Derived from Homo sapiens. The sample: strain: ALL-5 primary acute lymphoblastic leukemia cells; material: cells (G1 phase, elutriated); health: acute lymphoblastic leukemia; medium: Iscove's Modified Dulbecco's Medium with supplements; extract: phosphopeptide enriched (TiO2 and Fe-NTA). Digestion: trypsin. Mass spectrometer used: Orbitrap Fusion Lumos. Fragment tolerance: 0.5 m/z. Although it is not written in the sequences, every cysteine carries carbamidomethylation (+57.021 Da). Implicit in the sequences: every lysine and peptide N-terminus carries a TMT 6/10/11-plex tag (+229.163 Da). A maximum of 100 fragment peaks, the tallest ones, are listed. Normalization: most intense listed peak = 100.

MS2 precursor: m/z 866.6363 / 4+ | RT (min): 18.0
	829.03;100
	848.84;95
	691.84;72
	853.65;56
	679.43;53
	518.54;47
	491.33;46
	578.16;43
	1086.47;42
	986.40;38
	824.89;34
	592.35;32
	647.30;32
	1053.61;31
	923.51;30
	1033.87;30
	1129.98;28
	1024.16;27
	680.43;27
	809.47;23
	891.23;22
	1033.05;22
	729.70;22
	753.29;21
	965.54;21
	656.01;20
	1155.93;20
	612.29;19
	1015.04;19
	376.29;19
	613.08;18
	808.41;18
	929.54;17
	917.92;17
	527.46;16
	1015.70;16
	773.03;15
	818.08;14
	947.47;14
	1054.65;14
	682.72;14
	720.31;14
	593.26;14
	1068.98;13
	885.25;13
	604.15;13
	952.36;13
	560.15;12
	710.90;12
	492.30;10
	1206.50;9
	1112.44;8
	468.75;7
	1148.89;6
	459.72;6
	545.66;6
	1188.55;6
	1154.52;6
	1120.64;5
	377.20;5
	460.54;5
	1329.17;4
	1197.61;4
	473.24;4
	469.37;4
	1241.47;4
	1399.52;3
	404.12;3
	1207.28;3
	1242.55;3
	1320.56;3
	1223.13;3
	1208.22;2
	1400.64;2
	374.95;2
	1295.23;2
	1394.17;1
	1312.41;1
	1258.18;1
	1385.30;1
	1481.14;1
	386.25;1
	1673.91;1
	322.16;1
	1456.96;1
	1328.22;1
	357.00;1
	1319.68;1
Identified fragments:
376.29 → y1 +K
808.41 → y5
647.30 → y10++
1033.05 → y17++
1155.93 → y20++ +SSA
1053.61 → b9
527.46 → b9++
1154.52 → b10 +T
1086.47 → b20++
1129.98 → b21++ +S
1188.55 → y9-H2O
1024.16 → y17-H2O++
1120.64 → b21-H2O++
491.33 → y2 or b3
592.35 → y3 or b4
679.43 → y4 or b5
1206.50 → y9 or y21++
377.20 → y1 isotope
1054.65 → b9 isotope
Putative peptide: SSSTSSSTVTSSAGSEQQNQSSS(+79.97)GSESTDK, probability 65%; SSSTSSSTVTSSAGSEQQNQSS(+79.97)SGSESTDK, probability 25%; SSSTSSSTVTSSAGSEQQNQSSSGS(+79.97)ESTDK, probability 5%
Organism: Homo sapiens
Measured neutral mass: 3462.516 Da